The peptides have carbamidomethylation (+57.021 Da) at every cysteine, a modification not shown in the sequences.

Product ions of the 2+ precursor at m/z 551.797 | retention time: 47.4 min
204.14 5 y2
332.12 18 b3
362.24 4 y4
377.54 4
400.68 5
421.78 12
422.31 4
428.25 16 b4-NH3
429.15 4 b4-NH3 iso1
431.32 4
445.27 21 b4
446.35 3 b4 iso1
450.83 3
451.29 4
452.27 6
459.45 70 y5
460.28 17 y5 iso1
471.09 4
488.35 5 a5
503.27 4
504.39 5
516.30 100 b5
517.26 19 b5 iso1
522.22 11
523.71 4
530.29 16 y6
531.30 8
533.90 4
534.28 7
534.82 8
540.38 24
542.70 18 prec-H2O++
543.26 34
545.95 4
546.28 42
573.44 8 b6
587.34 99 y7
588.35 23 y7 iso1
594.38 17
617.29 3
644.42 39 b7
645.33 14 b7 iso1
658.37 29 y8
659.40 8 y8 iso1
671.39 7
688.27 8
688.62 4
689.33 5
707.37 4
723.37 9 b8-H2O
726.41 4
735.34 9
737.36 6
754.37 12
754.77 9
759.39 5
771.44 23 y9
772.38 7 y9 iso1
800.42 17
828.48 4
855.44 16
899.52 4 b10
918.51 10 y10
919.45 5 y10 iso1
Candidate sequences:
1) ALM(ox)LAGAPGTGK	0.99
Monoisotopic mass: 1101.5852 Da; Bond coverage: 8 of 11; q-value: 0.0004; Protein match: RuvB-like helicase (AB1Y20_020342, A0AB34JUE7); Neutral mass: 1101.579 Da; Residues whose order the peaks leave open: A1-L2, G9-T10, G11-K12

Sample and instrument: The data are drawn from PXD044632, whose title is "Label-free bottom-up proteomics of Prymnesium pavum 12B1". The sample is from Prymnesium parvum. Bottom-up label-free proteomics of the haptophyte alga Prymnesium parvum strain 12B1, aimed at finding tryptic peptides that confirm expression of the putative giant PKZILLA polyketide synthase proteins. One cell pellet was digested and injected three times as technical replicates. Conditions of this sample: strain: 12B1; material: lyophilized cell pellet; extract: tryptic peptides (urea/SDS lysate). The enzyme used for digestion was trypsin. Peptides were fragmented with CID and the spectra were recorded on Orbitrap Fusion. Fragment tolerance: 0.5 m/z.